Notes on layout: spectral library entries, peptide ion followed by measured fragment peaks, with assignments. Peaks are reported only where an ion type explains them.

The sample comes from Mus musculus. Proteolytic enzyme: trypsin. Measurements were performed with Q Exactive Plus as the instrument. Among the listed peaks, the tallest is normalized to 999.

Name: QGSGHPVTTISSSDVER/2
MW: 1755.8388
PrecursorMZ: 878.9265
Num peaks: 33
167.0924 23 GH-CO internal
175.1186 107 y_1
195.0884 16 GH internal
282.1191 17 SGH internal
312.1291 16 b_4-H2O
403.2288 161 y_3
439.2049 49 a_5
449.1886 155 b_5-H2O
450.1723 437 b_5-NH3
467.1988 174 b_5
547.2265 14 b_6-NH3
645.8314 22 y_12++
646.2919 83 b_7-NH3
663.3292 20 b_7
692.3214 22 y_6
705.3514 20 y_13-H2O++
714.3614 18 y_13++
714.8656 23 y_13++ isotope
779.3535 111 y_7
786.3926 16 y_15++
848.4006 18 b_9-NH3
869.9205 375 prec-H2O++
870.4150 940 prec-NH3++
892.4370 51 y_8
993.4768 99 y_9
1094.5300 196 y_10
1193.6111 79 y_11
1272.6437 21 y_12-H2O
1273.6276 22 y_12-NH3
1290.6523 999 y_12
1336.6110 16 b_14-H2O
1337.6011 18 b_14-NH3
1565.7279 16 b_16-NH3
Est. probability: 0.99

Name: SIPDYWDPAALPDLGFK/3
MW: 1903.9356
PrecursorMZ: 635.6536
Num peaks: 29
136.0757 198 immonium Y
141.1016 59 PA-CO internal
147.1122 78 y_1
159.0918 155 immonium W
169.0971 75 PA internal
173.1282 700 a_2
185.0921 75 PD-CO internal
201.1227 97 b_2
213.0864 426 PD internal
240.1348 120 PAA internal
274.1173 81 WD-CO internal
302.1143 184 WD internal
326.1693 62 IPD internal
338.6854 177 y_6++
351.2013 110 y_3
376.1489 227 PDY internal
383.1913 64 PDLG internal
464.2871 319 y_4
465.1739 60 DYW internal
530.2614 38 PDLGF internal
562.2291 35 PDYW internal
579.3091 71 y_5
658.3536 33 y_6-H2O
676.3658 999 y_6
677.2572 743 PDYWD internal
789.4520 156 y_7
860.4857 256 y_8
931.5219 87 y_9
1028.5814 259 y_10
Est. probability: 0.99

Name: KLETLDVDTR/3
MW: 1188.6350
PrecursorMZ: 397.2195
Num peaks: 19
84.0448 87 immonium E-H2O
84.0811 516 immonium K-NH3
86.0968 999 immonium L/I
88.0396 112 immonium D
101.1076 27 a_1
102.0550 50 immonium E
158.0917 47 y_1-NH3
175.1183 131 y_1
242.1850 55 b_2
259.1409 32 y_2-NH3
276.1659 620 y_2
353.2159 37 b_3-H2O
371.2289 54 b_3
391.1926 244 y_3
454.2644 111 b_4-H2O
472.2765 129 b_4
490.2611 94 y_4
605.2872 149 y_5
700.3845 102 b_6
Est. probability: 0.99